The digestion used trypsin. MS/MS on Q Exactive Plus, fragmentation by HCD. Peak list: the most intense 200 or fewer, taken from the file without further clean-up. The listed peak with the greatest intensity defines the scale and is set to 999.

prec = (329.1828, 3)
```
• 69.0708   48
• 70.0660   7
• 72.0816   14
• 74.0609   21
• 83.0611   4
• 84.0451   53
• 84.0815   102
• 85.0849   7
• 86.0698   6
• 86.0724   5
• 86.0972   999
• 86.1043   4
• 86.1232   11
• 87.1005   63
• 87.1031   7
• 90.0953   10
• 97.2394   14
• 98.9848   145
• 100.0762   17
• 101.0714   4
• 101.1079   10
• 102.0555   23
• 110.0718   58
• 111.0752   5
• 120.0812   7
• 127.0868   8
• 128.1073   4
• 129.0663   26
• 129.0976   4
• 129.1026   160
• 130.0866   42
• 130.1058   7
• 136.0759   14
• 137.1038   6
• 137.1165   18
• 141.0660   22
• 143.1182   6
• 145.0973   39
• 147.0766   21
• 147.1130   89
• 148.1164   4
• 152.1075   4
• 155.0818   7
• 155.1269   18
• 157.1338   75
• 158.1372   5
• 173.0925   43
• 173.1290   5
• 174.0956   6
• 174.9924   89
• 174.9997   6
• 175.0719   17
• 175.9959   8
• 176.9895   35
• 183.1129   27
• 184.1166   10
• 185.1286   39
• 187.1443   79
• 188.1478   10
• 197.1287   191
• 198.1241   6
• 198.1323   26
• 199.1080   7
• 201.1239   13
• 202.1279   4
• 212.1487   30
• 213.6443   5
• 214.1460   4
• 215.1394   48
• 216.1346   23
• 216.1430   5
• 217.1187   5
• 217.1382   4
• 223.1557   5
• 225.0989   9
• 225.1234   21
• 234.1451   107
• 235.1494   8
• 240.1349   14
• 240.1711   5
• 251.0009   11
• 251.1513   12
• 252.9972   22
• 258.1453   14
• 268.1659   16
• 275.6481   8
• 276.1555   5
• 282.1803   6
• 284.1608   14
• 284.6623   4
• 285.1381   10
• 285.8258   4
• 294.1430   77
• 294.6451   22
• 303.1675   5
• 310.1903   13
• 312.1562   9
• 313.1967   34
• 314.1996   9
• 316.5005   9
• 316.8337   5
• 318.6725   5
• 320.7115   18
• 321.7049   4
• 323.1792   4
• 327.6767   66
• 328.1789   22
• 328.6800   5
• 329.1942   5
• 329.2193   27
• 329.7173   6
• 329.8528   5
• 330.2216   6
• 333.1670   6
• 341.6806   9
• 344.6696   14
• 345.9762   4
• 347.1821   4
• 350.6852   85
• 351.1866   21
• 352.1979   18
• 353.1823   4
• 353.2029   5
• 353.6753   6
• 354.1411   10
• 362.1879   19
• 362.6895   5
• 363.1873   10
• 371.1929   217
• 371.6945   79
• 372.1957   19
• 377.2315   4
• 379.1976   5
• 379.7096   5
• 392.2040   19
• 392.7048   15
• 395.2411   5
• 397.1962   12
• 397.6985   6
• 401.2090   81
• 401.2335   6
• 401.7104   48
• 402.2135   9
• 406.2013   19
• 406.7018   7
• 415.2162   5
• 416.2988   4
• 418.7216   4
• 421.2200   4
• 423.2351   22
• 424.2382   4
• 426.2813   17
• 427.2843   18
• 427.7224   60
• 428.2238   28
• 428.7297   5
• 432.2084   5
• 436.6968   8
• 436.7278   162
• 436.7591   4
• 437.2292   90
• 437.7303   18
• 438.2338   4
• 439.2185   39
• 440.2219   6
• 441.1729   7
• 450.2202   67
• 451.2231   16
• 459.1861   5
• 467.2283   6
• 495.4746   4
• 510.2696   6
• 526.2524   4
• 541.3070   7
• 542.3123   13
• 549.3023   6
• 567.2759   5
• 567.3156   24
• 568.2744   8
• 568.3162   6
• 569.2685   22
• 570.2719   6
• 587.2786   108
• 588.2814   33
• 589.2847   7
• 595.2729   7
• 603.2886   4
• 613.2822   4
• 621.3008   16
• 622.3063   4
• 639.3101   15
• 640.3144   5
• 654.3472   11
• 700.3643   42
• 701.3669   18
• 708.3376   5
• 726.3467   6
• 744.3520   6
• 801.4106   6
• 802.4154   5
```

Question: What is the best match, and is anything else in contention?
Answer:
1. IATLHSESK	99%

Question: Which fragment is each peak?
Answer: [(147.1130, "y1"), (74.0609, "y1(2+)"), (234.1451, "y2"), (450.2202, "y4"), (587.2786, "y5"), (294.1430, "y5(2+)"), (700.3643, "y6"), (350.6852, "y6(2+)"), (801.4106, "y7"), (401.2090, "y7(2+)"), (436.7278, "y8(2+)"), (185.1286, "b2"), (129.1026, "y1-H2O"), (130.0866, "y1-NH3"), (216.1346, "y2-H2O"), (217.1187, "y2-NH3"), (173.0925, "y3-H2O(2+)"), (432.2084, "y4-H2O"), (569.2685, "y5-H2O"), (285.1381, "y5-H2O(2+)"), (341.6806, "y6-H2O(2+)"), (392.2040, "y7-H2O(2+)"), (427.7224, "y8-H2O(2+)"), (268.1659, "b3-H2O"), (157.1338, "a2"), (323.1792, "precursor-H2O(3+)"), (187.1443, "int(TL-CO)"), (197.1287, "int(TL-H2O)"), (215.1394, "int(TL)"), (223.1557, "int(LH-CO)"), (225.0989, "int(HS)"), (251.1513, "int(LH)"), (352.1979, "int(TLH)"), (354.1411, "int(HSE)"), (423.2351, "int(ATLH)"), (441.1729, "int(HSES)"), (467.2283, "int(LHSE)"), (84.0451, "imm E-H2O"), (84.0815, "imm K-NH3"), (86.0972, "imm L/I"), (101.1079, "imm K"), (102.0555, "imm E"), (110.0718, "imm H"), (85.0849, "imm K-NH3 iso1"), (87.1005, "imm L/I iso1"), (111.0752, "imm H iso1"), (130.1058, "y1-H2O iso1"), (148.1164, "y1 iso1"), (158.1372, "a2 iso1"), (188.1478, "int(TL-CO) iso1"), (198.1323, "int(TL-H2O) iso1"), (216.1430, "int(TL) iso1"), (217.1382, "y2-H2O iso1"), (235.1494, "y2 iso1"), (294.6451, "y5(2+) iso1"), (351.1866, "y6(2+) iso1"), (353.2029, "int(TLH) iso1"), (392.7048, "y7-H2O(2+) iso1"), (401.7104, "y7(2+) iso1"), (402.2135, "y7(2+) iso2"), (424.2382, "int(ATLH) iso1"), (428.2238, "y8-H2O(2+) iso1"), (428.7297, "y8-H2O(2+) iso2"), (437.2292, "y8(2+) iso1"), (437.7303, "y8(2+) iso2"), (438.2338, "y8(2+) iso3"), (451.2231, "y4 iso1"), (570.2719, "y5-H2O iso1"), (588.2814, "y5 iso1"), (589.2847, "y5 iso2"), (701.3669, "y6 iso1"), (802.4154, "y7 iso1")]

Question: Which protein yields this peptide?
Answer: Dolichyl-diphosphooligosaccharide--protein glycosyltransferase subunit 2 (OstDelta, Q7K110), residues 74 to 82.

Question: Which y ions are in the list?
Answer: y1, y2, y4, y5, y6, y7 and y8.

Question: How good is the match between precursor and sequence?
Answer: Calculation gives m/z 329.1819, hence an error of +2.6 ppm.

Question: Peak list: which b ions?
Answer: b2.